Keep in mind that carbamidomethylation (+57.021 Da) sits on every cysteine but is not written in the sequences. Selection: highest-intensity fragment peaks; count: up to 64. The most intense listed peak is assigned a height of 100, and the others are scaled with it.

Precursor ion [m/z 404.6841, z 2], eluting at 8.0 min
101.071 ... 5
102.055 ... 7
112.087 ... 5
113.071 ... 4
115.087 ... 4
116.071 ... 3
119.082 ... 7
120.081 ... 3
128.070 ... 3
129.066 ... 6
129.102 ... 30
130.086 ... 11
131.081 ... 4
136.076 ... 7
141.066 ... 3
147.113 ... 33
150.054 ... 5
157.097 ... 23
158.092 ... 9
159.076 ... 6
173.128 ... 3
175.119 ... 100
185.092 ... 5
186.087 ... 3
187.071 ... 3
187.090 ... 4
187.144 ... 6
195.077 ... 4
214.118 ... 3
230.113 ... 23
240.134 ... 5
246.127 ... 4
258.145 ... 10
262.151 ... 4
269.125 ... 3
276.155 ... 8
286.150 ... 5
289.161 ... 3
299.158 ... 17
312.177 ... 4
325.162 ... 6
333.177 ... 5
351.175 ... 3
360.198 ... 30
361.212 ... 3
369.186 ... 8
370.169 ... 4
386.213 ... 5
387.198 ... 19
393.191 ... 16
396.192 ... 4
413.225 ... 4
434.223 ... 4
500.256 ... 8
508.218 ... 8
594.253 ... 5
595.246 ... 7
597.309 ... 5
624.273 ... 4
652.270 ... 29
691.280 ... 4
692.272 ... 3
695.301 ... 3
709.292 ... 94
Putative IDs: {"VGGSDMSR": "very high, 99%"}
Elemental formula: C30H53N11O13S
Mass error: -1.1 ppm
Bonds covered: 7 of 7
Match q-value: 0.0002
Observed mass: 807.354 Da
Peaks accounted for:
m/z 112.087: R-NH3 immonium
m/z 129.102: a2+
m/z 157.097: b2+
m/z 158.092: y1-NH3+
m/z 175.119: y1+
m/z 214.118: b3+
m/z 262.151: y2+
m/z 393.191: y3+
m/z 508.218: y4+
m/z 595.246: y5+
m/z 652.270: y6+
m/z 691.280: y7-H2O+
m/z 692.272: y7-NH3+
m/z 709.292: y7+

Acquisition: Organism(s): Marchantia polymorpha. Sample details: run type: fraction series; material: thallus with rhizoids; pooled conditions: Tak-1, Tak-2, Mpfer-1, Mpmri-1; extract: strong cation exchange fractionation; fraction: SCX fraction 5. Enzyme used for proteolysis: trypsin. Acquisition: HCD on Q Exactive Plus.